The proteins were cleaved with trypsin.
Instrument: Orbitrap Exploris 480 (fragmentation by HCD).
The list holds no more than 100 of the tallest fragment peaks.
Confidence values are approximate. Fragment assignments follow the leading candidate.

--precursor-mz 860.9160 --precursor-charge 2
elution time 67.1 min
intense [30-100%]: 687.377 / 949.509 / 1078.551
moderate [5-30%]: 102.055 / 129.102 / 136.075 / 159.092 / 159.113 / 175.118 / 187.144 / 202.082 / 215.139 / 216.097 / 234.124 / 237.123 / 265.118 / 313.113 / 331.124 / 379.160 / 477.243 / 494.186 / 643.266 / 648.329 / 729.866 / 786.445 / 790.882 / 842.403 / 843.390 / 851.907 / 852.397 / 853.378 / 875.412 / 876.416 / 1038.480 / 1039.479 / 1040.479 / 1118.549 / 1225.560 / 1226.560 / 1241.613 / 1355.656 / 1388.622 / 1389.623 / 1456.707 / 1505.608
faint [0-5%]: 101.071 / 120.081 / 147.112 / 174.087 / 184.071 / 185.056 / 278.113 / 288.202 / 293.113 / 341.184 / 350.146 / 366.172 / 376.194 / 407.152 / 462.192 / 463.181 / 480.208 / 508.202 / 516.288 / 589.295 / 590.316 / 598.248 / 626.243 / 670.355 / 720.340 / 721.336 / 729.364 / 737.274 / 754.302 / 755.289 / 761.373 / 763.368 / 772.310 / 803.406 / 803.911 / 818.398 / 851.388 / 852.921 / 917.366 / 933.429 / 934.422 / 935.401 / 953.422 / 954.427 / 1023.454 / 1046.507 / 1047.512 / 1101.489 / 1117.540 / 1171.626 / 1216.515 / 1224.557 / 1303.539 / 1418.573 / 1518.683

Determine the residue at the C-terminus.
Arginine (R)

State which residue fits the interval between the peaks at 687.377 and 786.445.
The match is valine (V): gap 99.068, residue mass 99.068.

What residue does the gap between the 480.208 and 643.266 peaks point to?
Subtraction gives 163.058, which matches the residue mass of tyrosine (Y) (163.063).

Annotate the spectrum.
175.118 (y1 +R) | 376.194 (y3 +SN) | 477.243 (y4 +T) | 687.377 (y6 +PL) | 786.445 (y7 +V) | 949.509 (y8 +Y) | 1078.551 (y9 +E) | 1241.613 (y10 +Y) | 1355.656 (y11 +N) | 1456.707 (y12 +T) | 265.118 (b2 +TY) | 480.208 (b4 +TN) | 643.266 (b5 +Y) | 772.310 (b6 +E) | 670.355 (y6-NH3) | 720.340 (y12-NH3++) | 463.181 (b4-NH3) | 626.243 (b5-NH3) | 754.302 (b6-H2O) | 755.289 (b6-NH3) | 917.366 (b7-H2O) | 1226.560 (b10-H2O) | 237.123 (a2) | 851.907 (precursor-H2O++) | 852.397 (precursor-NH3++) | 187.144 (int(LT-CO)) | 215.139 (int(LT)) | 216.097 (int(TN)) | 278.113 (int(NY)) | 293.113 (int(YE)) | 379.160 (int(YTN)) | 407.152 (int(NYE)) | 508.202 (int(TNYE)) | 102.055 (E immonium) | 136.075 (Y immonium)

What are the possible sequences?
TYTNYEYVPLTSNR (confidence 0.99)
Probably mixed in: NSEYWYNNMNNIR (2+, m/z 859.37): 202.082 (b2) | 288.202 (y2) | 331.124 (b3) | 494.186 (b4) | 516.288 (y4) | 761.373 (y6) | 875.412 (y7) | 1038.480 (y8) | 1224.557 (y9)